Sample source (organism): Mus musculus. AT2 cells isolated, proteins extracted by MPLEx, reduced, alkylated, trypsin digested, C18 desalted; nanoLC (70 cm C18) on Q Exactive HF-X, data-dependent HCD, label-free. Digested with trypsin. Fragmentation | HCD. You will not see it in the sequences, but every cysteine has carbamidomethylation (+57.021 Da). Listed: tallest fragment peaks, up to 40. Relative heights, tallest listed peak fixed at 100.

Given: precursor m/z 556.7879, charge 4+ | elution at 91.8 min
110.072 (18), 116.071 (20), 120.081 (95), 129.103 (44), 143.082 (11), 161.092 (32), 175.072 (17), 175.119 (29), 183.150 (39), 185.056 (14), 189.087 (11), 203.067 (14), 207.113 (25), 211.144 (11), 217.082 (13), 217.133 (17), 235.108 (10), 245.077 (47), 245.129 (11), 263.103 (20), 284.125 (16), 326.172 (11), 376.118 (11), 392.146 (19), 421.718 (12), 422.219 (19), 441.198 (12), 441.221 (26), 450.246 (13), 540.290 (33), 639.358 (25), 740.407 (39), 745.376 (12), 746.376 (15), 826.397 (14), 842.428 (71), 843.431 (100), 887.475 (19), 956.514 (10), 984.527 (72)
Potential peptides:
1) DSVPLDDQEKLPFTVVHER [probable, 90%]
Mods: none | Elemental formula: C98H154N26O33 | Mass error: +2.4 ppm | Explained intensity: 42% | Bonds covered: 8 of 18 | From protein: GPI-anchor transamidase component PIGS (Pigs, Q6PD26) | Residues whose order the peaks leave open: D1-S2, V3-L11, H17-E18
Ion assignments:
imm. F: 120.081
y(8): 984.527
y(6): 740.407
y(4): 540.290
y(1): 175.119
y(3): 441.221
y(5): 639.358
y(7): 887.475
imm. H: 110.072
a(2): 175.072
b(3)-18: 284.125
b(2): 203.067
b(2)-18: 185.056
int PLDD: 441.198
int PLD: 326.172